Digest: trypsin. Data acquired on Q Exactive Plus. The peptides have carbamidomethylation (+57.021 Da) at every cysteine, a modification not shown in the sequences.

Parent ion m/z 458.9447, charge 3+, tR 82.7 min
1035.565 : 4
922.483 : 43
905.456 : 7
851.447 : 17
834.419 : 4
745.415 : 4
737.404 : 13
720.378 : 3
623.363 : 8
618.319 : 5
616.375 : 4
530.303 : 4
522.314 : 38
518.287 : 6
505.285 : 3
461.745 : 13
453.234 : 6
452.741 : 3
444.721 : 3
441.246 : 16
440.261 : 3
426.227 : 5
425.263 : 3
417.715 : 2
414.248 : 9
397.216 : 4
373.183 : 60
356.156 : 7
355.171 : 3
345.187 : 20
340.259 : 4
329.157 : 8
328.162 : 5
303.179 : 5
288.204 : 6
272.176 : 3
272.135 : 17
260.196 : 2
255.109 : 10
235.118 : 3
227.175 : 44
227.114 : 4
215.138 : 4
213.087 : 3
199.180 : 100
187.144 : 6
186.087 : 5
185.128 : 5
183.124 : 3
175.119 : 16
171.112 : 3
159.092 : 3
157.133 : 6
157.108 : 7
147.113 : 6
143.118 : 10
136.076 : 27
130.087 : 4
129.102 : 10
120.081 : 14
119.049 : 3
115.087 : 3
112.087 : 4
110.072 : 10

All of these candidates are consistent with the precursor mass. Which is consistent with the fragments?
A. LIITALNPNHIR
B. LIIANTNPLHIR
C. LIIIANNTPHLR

C. Matched fragment ions of the b and y series: 7 for A, 7 for B and 14 for C.

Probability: 0.99
What each peak is: 199.180 a2, 227.175 b2, 922.483 y8, 522.314 y4, 851.447 y7, 175.119 y1, 461.745 y8(2+), 737.404 y6, 110.072 H immonium, 623.363 y5, 905.456 y8-NH3, 157.108 y1-H2O, 518.287 y9(2+), 453.234 y8-NH3(2+), 157.133 IA-CO internal, 288.204 y2, 303.179 y5-H2O(2+), 186.087 AN internal, 185.128 IA internal, 426.227 y7(2+), 1035.565 y9, 112.087 R-NH3 immonium, 340.259 b3, 834.419 y7-NH3, 235.118 PH internal, 720.378 y6-NH3, 505.285 y4-NH3, 452.741 y8-H2O(2+), 425.263 y3, 417.715 y7-NH3(2+)